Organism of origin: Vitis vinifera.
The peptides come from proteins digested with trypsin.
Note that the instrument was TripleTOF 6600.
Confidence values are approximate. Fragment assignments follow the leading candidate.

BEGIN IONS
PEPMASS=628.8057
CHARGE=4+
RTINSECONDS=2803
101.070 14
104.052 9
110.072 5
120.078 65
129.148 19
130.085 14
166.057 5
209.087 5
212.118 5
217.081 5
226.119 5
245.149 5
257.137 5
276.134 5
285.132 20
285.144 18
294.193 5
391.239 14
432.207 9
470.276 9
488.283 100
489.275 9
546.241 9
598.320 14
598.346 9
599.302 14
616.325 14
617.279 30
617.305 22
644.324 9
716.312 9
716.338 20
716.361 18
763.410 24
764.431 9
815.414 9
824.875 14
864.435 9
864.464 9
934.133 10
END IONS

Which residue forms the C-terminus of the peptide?
K = lysine.

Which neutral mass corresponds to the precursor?
2511.194 Da, i.e. (m/z − 1.00728) × 4.

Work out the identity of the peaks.
101.070 is imm. Q, 104.052 is imm. M, 110.072 is imm. H, 120.078 is imm. F, 130.085 is y1-NH3, 217.081 is int. DT, 226.119 is int. QP, 257.137 is a2, 276.134 is int. FQ, 285.132 is b2, 391.239 is y3, 432.207 is b3, 470.276 is y4-H2O, 488.283 is y4, 546.241 is b4, 599.302 is y5-NH3, 616.325 is y5, 617.279 is b5, 644.324 is b11++, 716.361 is b6, 763.410 is y6, 815.414 is b7, 824.875 is b14++, 864.464 is y7

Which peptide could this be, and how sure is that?
FHFNAVVTKQDMDDTFQPPFK - confident, 99%

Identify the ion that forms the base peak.
What appears at m/z 488.283 is y4, namely the last 4 residues (PPFK), charge 1+.